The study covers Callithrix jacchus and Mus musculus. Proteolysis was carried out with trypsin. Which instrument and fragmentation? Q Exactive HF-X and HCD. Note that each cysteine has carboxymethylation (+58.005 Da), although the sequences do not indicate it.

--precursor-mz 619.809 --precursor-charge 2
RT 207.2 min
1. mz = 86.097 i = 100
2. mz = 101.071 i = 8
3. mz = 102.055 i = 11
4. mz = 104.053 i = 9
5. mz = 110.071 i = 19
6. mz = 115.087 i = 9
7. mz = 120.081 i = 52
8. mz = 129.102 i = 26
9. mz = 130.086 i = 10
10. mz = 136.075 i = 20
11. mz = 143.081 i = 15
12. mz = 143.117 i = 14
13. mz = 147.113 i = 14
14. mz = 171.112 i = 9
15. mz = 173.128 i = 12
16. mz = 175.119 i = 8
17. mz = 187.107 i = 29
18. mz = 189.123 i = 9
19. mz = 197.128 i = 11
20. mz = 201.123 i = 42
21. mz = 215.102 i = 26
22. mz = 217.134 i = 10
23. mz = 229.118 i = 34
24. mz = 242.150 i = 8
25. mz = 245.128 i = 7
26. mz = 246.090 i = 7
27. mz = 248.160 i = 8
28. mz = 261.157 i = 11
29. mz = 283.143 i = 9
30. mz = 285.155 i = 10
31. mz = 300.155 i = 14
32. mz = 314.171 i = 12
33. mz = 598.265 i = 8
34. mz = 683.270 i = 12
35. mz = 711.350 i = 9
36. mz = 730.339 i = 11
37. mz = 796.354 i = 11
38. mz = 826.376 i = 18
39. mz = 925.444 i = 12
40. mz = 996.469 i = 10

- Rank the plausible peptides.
  DVVVDLVCYR
How sure: almost certain

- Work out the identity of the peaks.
  175.119: y1
598.265: y4
711.350: y5
826.376: y6
925.444: y7
215.102: b2
314.171: b3
187.107: a2
86.097: immonium L/I
136.075: immonium Y

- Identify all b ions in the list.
  b2 and b3.

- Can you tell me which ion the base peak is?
  The peak at m/z 86.097 comes from immonium L/I, that is, the immonium ion of leucine or isoleucine.

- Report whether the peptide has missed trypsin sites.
  No missed sites.

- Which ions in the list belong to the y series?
  y1, y4, y5, y6 and y7.